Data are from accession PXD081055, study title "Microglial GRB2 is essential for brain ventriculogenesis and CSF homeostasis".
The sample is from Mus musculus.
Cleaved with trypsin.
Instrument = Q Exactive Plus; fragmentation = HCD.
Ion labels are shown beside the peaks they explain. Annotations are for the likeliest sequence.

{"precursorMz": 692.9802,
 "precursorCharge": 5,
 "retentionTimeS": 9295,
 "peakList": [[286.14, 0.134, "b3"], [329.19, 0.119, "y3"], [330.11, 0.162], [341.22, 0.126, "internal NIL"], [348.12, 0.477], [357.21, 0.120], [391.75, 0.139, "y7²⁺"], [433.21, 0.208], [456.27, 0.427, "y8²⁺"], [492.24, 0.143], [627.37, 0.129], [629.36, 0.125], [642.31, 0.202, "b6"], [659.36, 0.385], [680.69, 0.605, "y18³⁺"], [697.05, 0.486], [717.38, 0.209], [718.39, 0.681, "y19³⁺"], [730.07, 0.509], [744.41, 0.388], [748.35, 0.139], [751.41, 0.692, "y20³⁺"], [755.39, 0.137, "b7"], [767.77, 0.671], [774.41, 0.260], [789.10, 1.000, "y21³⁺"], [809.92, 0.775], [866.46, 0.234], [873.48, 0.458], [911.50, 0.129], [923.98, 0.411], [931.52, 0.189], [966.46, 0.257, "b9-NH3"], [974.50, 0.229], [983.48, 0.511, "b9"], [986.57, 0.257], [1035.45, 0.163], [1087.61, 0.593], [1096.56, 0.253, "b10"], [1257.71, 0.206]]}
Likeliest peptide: IDGVEQLNNILVIGM[Oxidation]TNRPDLIDEALLRPGR - 90%
Elemental formula: C149H254N44O48S | Calculated monoisotopic mass: 3459.8508 Da | Precursor error: +4.0 ppm | Protein match: Vesicle-fusing ATPase (Nsf, P46460) | Order not fixed by the main ion series: I1-G3, V4-Q6, G14-D23, A25-R28, P29-R31
Probable co-eluting peptide: MTDIMTEGITIVEDINKR/3 at m/z 693.69, with 348.12 b3; 774.41 y6; 873.48 y7; 986.57 y8; 1087.61 y9; 1257.71 y11